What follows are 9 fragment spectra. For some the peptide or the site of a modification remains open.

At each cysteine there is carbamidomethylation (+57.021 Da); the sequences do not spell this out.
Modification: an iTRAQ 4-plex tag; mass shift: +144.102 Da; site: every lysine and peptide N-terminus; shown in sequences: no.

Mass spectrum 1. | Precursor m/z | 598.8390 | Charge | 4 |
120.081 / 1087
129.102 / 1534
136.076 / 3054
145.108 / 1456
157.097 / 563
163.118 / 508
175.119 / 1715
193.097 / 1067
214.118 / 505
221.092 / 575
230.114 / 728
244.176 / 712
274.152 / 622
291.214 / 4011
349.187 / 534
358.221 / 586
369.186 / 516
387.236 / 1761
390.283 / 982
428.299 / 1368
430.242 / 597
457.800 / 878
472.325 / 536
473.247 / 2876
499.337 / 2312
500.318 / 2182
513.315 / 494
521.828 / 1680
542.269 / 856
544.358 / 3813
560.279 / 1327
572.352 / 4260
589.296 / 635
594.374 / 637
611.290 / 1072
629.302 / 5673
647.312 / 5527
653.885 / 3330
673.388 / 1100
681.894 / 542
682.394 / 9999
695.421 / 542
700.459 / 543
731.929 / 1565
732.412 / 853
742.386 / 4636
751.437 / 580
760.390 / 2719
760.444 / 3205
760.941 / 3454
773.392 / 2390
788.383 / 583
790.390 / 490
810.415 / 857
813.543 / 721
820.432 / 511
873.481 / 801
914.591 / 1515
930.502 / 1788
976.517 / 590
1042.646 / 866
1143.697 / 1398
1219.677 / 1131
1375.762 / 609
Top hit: VNN(deam)SSLIGVGYTQTLRPGVK
How sure: 0.95
Chemical formula: C100[13C]6H178N28[15N]2O32; Bonds covered: 18 of 19; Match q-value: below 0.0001; Order not fixed by the main ion series: P17-G18
Fragment ions: y1 291.214; y2 390.283; y4 544.358; y5 700.459; y6 813.543; y7 914.591; y7 2+ 457.800; y8 1042.646; y8 2+ 521.828; y9 1143.697; y9 2+ 572.352; y10 2+ 653.885; y11 2+ 682.394; y12 2+ 731.929; y13 2+ 760.444; b1 244.176; b2 358.221; b3 473.247; b4 560.279; b5 647.312; b6 760.390; b7 873.481; b8 930.502; y8-NH3 2+ 513.315; y11-H2O 2+ 673.388; y13-H2O 2+ 751.437; b4-H2O 542.269; b5-H2O 629.302; b6-H2O 742.386; internal-GV-CO 129.102; internal-GV 157.097; internal-GY-CO 193.097; internal-GVG 214.118; internal-GY 221.092; internal-TQ 230.114; imm Y 136.076; intact tag 145.108; y13 2+ isotope 760.941

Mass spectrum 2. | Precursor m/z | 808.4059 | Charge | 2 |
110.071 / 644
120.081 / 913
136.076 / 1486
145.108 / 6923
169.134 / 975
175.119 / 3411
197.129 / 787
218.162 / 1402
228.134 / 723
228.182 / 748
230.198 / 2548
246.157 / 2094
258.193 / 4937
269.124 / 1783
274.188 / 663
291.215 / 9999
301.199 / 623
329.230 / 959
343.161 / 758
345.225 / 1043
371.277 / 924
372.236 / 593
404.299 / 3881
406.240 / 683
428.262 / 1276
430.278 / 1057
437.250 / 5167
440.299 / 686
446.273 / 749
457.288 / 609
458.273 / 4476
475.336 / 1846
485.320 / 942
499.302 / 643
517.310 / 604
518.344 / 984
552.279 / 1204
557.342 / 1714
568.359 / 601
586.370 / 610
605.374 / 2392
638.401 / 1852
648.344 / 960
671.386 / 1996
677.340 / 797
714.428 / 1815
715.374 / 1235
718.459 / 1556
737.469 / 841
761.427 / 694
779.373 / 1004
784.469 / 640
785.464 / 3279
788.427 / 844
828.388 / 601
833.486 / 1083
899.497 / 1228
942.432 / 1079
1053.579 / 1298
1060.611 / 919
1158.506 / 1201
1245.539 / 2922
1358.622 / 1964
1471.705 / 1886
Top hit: LISSENFEN(deam)YVR
How sure: 0.99
Chemical formula: C69[13C]3H110N17[15N]O24; Bonds covered: 9 of 11; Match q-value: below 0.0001; Order not fixed by the main ion series: S4-E5, F7-E8
Fragment ions: y1 175.119; y2 274.188; y3 437.250; y4 552.279; y6 828.388; y7 942.432; y9 1158.506; y10 1245.539; y11 1358.622; b1 258.193; b2 371.277; b6 788.427; b3-H2O 440.299; a1 230.198; imm F 120.081; imm Y 136.076; intact tag 145.108

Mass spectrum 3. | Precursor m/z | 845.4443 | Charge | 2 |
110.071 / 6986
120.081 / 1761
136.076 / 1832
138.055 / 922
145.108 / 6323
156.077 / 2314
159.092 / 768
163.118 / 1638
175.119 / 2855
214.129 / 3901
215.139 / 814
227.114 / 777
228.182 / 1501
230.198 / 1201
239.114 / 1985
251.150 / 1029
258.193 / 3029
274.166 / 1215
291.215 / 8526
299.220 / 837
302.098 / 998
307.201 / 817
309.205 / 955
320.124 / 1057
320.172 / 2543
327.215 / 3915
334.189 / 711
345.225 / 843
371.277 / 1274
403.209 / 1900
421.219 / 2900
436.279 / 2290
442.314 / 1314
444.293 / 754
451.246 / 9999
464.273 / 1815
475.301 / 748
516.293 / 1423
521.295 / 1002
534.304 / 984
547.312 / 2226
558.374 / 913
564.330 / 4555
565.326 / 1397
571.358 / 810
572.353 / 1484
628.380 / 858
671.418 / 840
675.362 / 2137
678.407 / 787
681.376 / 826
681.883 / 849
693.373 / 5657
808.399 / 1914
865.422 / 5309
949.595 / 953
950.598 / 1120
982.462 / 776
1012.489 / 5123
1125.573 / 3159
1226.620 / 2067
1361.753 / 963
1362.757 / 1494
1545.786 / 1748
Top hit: S(-h2o)LHTLFGDELCK
How sure: 0.90
Chemical formula: C70[13C]6H120N18[15N]2O21S; Bonds covered: 11 of 11; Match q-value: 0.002; Order not fixed by the main ion series: none
Fragment ions: y1 291.215; y2 451.246; y3 564.330; y4 693.373; y5 808.399; y6 865.422; y7 1012.489; y8 1125.573; y9 1226.620; b1 214.129; b2 327.215; b3 464.273; b4 565.326; b5 678.407; y4-H2O 675.362; b2-H2O 309.205; b4-H2O 547.312; a2 299.220; a3 436.279; internal-TL 215.139; internal-HT 239.114; internal-LH 251.150; internal-GDE 302.098; internal-FGD 320.124; imm H 110.071; imm F 120.081; intact tag 145.108

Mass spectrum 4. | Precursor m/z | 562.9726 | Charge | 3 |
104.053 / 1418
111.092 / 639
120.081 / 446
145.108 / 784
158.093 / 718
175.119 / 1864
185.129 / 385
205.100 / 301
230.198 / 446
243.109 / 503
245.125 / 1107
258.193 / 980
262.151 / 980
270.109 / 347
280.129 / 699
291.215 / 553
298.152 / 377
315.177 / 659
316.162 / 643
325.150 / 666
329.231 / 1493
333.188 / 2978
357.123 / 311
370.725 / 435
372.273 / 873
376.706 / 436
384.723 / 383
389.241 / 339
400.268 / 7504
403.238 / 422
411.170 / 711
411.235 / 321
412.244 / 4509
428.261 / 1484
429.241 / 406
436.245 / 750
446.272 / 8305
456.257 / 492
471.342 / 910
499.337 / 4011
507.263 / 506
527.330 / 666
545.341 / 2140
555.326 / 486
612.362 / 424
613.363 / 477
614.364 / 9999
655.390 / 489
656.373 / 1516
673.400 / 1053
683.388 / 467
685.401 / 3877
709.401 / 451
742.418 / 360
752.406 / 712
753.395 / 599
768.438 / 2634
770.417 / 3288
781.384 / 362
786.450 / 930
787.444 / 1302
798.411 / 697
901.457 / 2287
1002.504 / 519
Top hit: LAAVDATMN(-nh3)QVLASR
How sure: 0.75
Fragment ions: y1 175.119; y2 262.151; y3 333.188; y4 446.272; y5 545.341; y6 673.400; y7 770.417; y8 901.457; y9 1002.504; b1 258.193; b2 329.231; b3 400.268; b4 499.337; b5 614.364; b6 685.401; b7 786.450; y1-NH3 158.093; y2-NH3 245.125; y3-H2O 315.177; y3-NH3 316.162; y4-H2O 428.261; y5-H2O 527.330; y6-H2O 655.390; y6-NH3 656.373; y7-H2O 752.406; y7-NH3 753.395; y7-H2O 2+ 376.706; b7-H2O 768.438; a1 230.198; a3 372.273; a4 471.342; internal-LA 185.129; internal-N(-nh3)QV 325.150; internal-MN(-nh3)Q 357.123; imm M 104.053; intact tag 145.108

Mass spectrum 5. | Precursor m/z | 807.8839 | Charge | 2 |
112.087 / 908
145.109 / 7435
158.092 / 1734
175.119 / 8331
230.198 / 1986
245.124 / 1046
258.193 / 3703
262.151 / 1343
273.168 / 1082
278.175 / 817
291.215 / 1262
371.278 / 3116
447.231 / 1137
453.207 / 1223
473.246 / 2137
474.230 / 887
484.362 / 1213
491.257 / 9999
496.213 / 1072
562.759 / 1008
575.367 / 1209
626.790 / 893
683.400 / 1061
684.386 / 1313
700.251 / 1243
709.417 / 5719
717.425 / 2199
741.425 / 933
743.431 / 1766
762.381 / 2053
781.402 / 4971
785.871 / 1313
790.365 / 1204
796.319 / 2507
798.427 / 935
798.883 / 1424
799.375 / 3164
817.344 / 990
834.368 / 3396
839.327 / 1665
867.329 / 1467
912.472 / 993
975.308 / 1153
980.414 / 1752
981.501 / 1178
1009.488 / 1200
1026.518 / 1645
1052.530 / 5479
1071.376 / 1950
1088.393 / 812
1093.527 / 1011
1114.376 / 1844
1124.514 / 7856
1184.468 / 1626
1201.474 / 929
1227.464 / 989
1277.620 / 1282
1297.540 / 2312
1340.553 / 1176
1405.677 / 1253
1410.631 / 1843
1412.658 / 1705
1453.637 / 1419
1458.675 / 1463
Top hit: ILICDNNDQTSR plus a sodium ion in place of a proton (+21.982 Da), site not determined
How sure: 0.90
Fragment ions: y1 175.119; y2 262.151; y4 491.257; y7 834.368; b1 258.193; b2 371.278; b3 484.362; b5 781.402; b7 1009.488; b8 1124.514; y1-NH3 158.092; y2-NH3 245.124; y4-H2O 473.246; y4-NH3 474.230; y7-NH3 817.344; y9-NH3 1114.376; y10-NH3 1227.464; y11-NH3 1340.553; a1 230.198; precursor-H2O 2+ 798.883; precursor-NH3 2+ 799.375; imm R-NH3 112.087; intact tag 145.109

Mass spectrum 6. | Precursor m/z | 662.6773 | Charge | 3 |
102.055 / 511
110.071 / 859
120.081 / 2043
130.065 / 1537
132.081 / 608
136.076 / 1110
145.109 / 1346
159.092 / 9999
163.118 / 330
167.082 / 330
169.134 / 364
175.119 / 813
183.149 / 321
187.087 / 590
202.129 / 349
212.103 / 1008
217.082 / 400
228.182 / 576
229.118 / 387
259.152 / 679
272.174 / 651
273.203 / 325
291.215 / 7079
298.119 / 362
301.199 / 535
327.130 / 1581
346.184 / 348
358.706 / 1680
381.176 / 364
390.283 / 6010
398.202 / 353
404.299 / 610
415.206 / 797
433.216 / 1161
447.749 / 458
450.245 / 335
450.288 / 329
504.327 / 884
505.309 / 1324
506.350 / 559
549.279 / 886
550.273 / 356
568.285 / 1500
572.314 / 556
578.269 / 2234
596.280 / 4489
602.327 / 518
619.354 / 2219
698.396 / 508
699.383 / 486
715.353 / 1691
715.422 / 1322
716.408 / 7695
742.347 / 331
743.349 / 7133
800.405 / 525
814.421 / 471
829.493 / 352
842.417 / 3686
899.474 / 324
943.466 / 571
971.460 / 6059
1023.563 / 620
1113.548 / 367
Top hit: NSSYFVEWIPNN(deam)VK
How sure: 0.95
Also possible: NSSYFVEWIPN(deam)NVK (confidence 0.05)
Same sequence; the site is what is uncertain.
Chemical formula: C87[13C]6H136N20[15N]2O26; Bonds covered: 13 of 13; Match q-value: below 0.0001; Order not fixed by the main ion series: none
Fragment ions under the best match: y1 291.215; y2 390.283; y3 505.309; y4 619.354; y5 716.408; y5 2+ 358.706; y6 829.493; b1 259.152; b2 346.184; b3 433.216; b4 596.280; b5 743.349; b6 842.417; b7 971.460; y1-H2O 273.203; y4-NH3 602.327; y5-NH3 699.383; b3-H2O 415.206; b4-H2O 578.269; a4 568.285; a5 715.353; a6 814.421; a7 943.466; internal-PN 212.103; internal-VE 229.118; internal-PNN(deam) 327.130; imm E 102.055; imm F 120.081; imm Y 136.076; imm W 159.092; intact tag 145.109

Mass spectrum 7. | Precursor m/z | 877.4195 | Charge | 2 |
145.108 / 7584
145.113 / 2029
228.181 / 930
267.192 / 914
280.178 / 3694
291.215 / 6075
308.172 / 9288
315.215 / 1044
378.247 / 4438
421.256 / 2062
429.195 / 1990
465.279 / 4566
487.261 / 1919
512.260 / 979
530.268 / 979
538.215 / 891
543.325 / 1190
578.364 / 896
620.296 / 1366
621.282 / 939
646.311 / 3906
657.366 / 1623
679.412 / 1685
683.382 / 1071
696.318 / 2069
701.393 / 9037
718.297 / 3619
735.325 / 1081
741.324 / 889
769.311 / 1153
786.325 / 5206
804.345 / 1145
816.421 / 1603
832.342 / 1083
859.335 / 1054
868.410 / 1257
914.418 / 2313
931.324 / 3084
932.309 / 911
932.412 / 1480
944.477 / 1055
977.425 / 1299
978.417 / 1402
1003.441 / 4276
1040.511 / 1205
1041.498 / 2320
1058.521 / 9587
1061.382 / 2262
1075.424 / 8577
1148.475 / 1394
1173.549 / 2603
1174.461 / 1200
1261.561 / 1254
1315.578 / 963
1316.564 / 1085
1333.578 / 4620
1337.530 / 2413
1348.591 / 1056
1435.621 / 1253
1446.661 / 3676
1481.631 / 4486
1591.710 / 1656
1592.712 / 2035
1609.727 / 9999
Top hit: YICDNQDTISSK, carrying a sodium ion in place of a proton (+21.982 Da) at an undetermined site
How sure: 0.90
Fragment ions: y1 291.215; y2 378.247; y3 465.279; y4 578.364; y5 679.412; y6 816.421; y7 944.477; y8 1058.521; y9 1173.549; y10 1333.578; y11 1446.661; b1 308.172; b2 421.256; b4 696.318; b7 1075.424; y8-H2O 1040.511; y8-NH3 1041.498; y10-H2O 1315.578; y10-NH3 1316.564; a1 280.178; precursor-H2O 2+ 868.410; intact tag 145.108

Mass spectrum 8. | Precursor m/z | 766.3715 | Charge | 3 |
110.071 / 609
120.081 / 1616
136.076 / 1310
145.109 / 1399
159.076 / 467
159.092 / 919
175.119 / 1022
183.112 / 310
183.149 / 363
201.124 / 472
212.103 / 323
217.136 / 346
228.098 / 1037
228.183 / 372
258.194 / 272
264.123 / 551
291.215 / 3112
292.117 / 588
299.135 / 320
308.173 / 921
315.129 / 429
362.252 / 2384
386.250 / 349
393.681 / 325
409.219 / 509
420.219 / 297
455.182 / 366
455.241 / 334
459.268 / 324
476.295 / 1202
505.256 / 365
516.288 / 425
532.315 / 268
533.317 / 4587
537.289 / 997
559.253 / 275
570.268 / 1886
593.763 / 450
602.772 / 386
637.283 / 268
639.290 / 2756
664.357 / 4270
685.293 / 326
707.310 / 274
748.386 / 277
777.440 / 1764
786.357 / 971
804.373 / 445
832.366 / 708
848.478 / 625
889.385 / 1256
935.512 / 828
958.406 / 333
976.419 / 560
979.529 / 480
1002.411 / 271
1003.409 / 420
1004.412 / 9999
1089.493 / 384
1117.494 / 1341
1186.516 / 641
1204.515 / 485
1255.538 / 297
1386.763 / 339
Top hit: YFDS(fo)FGDLSSASAIMGNAK
How sure: 0.60
Fragment ions: y1 291.215; y2 362.252; y3 476.295; y4 533.317; y5 664.357; y6 777.440; y7 848.478; y8 935.512; b1 308.173; b2 455.241; b3 570.268; b4 685.293; b5 832.366; b6 889.385; b7 1004.412; b8 1117.494; y3-NH3 459.268; y4-NH3 516.288; b9-H2O 1186.516; a5 804.373; a7 976.419; internal-SA 159.076; internal-LS-H2O 183.112; internal-LS 201.124; imm F 120.081; imm Y 136.076; intact tag 145.109

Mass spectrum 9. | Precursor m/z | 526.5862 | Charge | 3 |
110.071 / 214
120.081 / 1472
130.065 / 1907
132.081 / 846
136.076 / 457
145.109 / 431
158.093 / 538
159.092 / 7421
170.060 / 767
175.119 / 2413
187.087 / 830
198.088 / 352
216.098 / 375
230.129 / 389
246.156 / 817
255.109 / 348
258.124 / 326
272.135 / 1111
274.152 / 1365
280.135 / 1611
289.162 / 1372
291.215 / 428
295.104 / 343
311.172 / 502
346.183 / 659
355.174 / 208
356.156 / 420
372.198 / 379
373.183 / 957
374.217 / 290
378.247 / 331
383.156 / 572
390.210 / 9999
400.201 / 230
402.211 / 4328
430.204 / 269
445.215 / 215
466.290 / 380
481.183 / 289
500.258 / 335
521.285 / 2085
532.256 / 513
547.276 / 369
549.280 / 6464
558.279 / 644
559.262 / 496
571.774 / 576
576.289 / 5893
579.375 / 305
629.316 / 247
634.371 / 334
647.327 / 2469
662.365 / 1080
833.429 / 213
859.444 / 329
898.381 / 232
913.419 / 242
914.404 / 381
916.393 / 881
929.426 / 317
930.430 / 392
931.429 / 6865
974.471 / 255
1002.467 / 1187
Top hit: EQFLD(-h2o)GDAWTNR
How sure: 0.45
Also possible: EQFLDGD(-h2o)AWTNR (confidence 0.45)
Same sequence; the site is what is uncertain.
Fragment ions under the best match: y1 175.119; y2 289.162; y3 390.210; y4 576.289; y5 647.327; y8 916.393; b1 274.152; b2 402.211; b3 549.280; b4 662.365; b7 931.429; b8 1002.467; y1-NH3 158.093; y2-NH3 272.135; y3-H2O 372.198; y3-NH3 373.183; y4-H2O 558.279; y4-NH3 559.262; y4-NH3 2+ 280.135; y5-H2O 629.316; y8-H2O 898.381; b3-NH3 532.256; b7-H2O 913.419; b7-NH3 914.404; a1 246.156; a2 374.217; a3 521.285; a4 634.371; a8 974.471; internal-TN-H2O 198.088; internal-TN 216.098; internal-AW-CO 230.129; internal-AW 258.124; internal-LD(-h2o)GD 383.156; imm F 120.081; imm W 159.092; intact tag 145.109

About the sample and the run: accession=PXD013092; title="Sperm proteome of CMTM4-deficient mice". The sample was taken from Mus musculus. Recorded for this sample: material: sperm; itraq mix: Cmtm4 knockout and wild type. Proteolysis: trypsin. Instrument of acquisition: Q Exactive.